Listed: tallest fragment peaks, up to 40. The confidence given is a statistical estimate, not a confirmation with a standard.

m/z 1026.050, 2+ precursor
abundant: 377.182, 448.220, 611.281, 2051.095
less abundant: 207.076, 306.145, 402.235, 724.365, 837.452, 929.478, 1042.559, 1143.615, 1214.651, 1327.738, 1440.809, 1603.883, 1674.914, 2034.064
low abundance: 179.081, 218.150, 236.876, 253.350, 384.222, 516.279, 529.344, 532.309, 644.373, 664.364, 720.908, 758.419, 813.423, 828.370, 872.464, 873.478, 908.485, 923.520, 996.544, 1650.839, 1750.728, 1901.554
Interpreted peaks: y(13) (1440.809); y(13)++ (720.908); y(15) +SF (1674.914); b(3) +VNY (377.182); b(5) +SF (611.281); b(13)-NH3++ (724.365); precursor (2051.095)
Sequence: VNYSFSPNQSKIVIEAVR (toss-up)
Observed mass: 2050.085 Da

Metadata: Species sampled: Nematostella vectensis. Digest: trypsin. For these measurements the instrument was Q Exactive. Fragments with a clear isotope pattern were recalculated as singly charged ions.